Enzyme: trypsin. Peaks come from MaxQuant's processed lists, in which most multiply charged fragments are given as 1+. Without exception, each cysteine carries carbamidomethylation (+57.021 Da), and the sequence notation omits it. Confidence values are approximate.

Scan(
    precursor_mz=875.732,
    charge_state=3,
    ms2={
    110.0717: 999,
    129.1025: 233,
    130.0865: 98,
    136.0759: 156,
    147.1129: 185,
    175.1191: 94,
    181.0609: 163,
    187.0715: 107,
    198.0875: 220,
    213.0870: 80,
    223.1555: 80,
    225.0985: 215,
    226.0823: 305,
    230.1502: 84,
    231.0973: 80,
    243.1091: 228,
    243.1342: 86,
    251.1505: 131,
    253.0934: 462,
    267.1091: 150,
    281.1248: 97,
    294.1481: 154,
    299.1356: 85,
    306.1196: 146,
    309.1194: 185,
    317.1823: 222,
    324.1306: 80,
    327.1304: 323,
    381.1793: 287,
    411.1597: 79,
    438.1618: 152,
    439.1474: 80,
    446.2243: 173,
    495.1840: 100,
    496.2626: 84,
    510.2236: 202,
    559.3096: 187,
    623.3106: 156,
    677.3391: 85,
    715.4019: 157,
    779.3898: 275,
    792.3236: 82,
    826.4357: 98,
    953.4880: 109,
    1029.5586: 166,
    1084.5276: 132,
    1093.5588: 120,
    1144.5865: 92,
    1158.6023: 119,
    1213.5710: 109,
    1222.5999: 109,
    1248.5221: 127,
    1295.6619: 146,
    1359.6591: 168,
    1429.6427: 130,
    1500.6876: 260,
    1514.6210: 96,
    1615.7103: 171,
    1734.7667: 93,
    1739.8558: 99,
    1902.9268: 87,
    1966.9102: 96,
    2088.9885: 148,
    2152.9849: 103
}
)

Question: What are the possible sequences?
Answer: QNTEGEYAMLEHESVQGVIESM[Oxidation]K
Confidence: 0.99
Alternatives: none in contention

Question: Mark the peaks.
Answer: 110.0717: Imm-H; 129.1025: y1-H2O+; 130.0865: y1-NH3+; 136.0759: Imm-Y; 147.1129: y1+; 187.0715: internal EG; 213.0870: internal TE-H2O; 225.0985: b2-H2O+; 226.0823: b2-NH3+; 230.1502: y2-CH4SO+; 231.0973: internal TE; 243.1091: b2+; 243.1342: internal LE; 267.1091: internal EH; 294.1481: y2+; 317.1823: y3-CH4SO+; 327.1304: b3-NH3+; 381.1793: y3+; 446.2243: y4-CH4SO+; 510.2236: y4+; 559.3096: y5-CH4SO+; 623.3106: y5+; 715.4019: y7-CH4SO+; 779.3898: y7+; 1029.5586: y10-CH4SO+; 1093.5588: y10+; 1158.6023: y11-CH4SO+; 1222.5999: y11+; 1248.5221: b11-H2O+; 1295.6619: y12-CH4SO+; 1359.6591: y12+; 1514.6210: b13-H2O+; 1739.8558: y16-CH4SO+; 1902.9268: y17-CH4SO+; 1966.9102: y17+; 2088.9885: y19-CH4SO+; 2152.9849: y19+

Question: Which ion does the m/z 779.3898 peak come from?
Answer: Peak m/z 779.3898 -> y7+: the last 7 residues (GVIESMK), charge 1+.

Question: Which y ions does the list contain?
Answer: y1, y2, y3, y4, y5, y7, y10, y11, y12, y17 and y19.

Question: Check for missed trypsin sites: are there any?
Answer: None present.